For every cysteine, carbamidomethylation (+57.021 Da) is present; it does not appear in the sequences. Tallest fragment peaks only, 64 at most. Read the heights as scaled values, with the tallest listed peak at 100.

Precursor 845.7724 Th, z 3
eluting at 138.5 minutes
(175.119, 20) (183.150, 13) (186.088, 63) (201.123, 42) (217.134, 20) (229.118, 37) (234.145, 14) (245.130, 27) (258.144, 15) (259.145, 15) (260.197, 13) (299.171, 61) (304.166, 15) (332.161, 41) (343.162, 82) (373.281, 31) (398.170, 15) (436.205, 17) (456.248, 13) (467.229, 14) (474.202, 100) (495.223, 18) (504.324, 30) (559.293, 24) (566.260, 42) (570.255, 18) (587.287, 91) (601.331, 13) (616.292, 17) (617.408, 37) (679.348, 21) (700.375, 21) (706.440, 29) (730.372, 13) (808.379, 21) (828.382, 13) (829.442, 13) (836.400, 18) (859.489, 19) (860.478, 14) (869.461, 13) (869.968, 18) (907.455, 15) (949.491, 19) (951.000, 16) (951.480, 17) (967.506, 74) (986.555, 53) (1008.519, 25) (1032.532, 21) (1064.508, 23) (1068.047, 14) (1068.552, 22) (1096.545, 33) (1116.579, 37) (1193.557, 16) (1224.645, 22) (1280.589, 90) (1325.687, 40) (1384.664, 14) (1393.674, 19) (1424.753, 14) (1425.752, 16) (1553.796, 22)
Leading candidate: GVFPAYYAIEVTKEPEHMAALAK (0.99)
Mods: none; Elemental formula: C118H179N27O33S; Precursor error: +2.9 ppm; Matched intensity: 33%; From protein: C-Jun-amino-terminal kinase-interacting protein 1 (Mapk8ip1, Q9WVI9); Organism: Mus musculus; Precursor neutral mass: 2534.295 Da
Fragment annotation: 967.51 [y9]; 1096.55 [y10]; 1224.65 [y11]; 1325.69 [y12]; 1424.75 [y13]; 1553.80 [y14]; 869.46 [y16 2+]; 951.00 [y17 2+]; 1032.53 [y18 2+]; 1068.05 [y19 2+]; 1116.58 [y20 2+]; 304.17 [b3]; 201.12 [y2-NH3]; 949.49 [y9-H2O]; 332.16 [int(PAY)]; 398.17 [int(AYY)]; 456.25 [int(TKEP)]; 495.22 [int(PAYY)]; 566.26 [int(PAYYA)]; 679.35 [int(PAYYAI)]; 869.97 [y16 2+ 13C]; 1068.55 [y19 2+ 13C]; 1425.75 [y13 13C]

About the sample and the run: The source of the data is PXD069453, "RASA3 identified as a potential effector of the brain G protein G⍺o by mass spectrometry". Sample origin: Mus musculus. Whole brain lysate pretreated with GDP or GTPγS; anti-Gαo or control IgG crosslinked-bead IP; short SDS-PAGE gel plug, in-gel trypsin digestion; nanoACQUITY UPLC C18, Q Exactive Plus DDA HCD. Recorded for this sample: material: whole brain lysate immunoprecipitate; treatment: control IgG IP; extract: gel plug in-gel tryptic digest. The sample was digested using trypsin. Analysis was carried out on Q Exactive Plus.